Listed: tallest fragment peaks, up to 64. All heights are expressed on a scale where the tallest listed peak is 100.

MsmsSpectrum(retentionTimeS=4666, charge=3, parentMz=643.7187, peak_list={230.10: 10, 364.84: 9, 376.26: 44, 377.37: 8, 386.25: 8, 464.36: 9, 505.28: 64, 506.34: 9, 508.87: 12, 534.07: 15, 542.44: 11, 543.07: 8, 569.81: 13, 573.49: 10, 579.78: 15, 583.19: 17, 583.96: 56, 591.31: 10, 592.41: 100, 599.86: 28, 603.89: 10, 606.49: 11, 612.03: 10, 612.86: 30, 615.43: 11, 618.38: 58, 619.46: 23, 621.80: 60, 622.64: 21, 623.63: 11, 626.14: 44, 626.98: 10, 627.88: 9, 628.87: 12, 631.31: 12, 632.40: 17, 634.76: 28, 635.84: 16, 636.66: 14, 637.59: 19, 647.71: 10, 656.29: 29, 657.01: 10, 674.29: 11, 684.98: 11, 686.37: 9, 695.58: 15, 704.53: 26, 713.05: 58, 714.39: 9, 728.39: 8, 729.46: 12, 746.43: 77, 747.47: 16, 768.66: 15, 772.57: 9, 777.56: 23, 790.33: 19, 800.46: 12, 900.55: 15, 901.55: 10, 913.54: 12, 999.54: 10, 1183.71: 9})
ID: ALK[TMT6plex]EEIGNVQLEK[TMT6plex] [99%]
PTMs: a TMT 6/10/11-plex tag on K3 and a TMT 6/10/11-plex tag on K13
Formula: C80[13C]8H151N19[15N]2O26
Calculated mass: 1928.1348 Da
Precursor error: -0.3 ppm
Matched intensity: 45%
Bonds covered: 8 of 12
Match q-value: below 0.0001
Organism: Homo sapiens
Order taken from the database: A1-K3, G7-N8
Peak assignments:
| m/z | ion |
|---|---|
| 376.26 | y1+ |
| 377.37 | y1+ iso1 |
| 505.28 | y2+ |
| 506.34 | y2+ iso1 |
| 508.87 | y7++ |
| 542.44 | b3+ |
| 543.07 | b8++ |
| 592.41 | b9++ |
| 618.38 | y3+ |
| 619.46 | y3+ iso1 |
| 656.29 | b10++ |
| 713.05 | b11++ |
| 728.39 | y4-H2O+ |
| 729.46 | y4-NH3+ |
| 746.43 | y4+ |
| 747.47 | y4+ iso1 |
| 777.56 | b12++ |
| 800.46 | b5+ |
| 913.54 | b6+ |
| 1183.71 | b9+ |

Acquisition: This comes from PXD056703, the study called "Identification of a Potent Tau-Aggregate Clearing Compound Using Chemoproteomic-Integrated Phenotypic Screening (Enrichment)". The material is from Homo sapiens. The sample: strain: SH-SY5Y; material: cell lysate; extract: streptavidin enrichment of probe-labelled proteins. The digest was prepared with trypsin. Acquired on Orbitrap Fusion Lumos with CID. The fragment scans are low resolution (about ±0.5 m/z).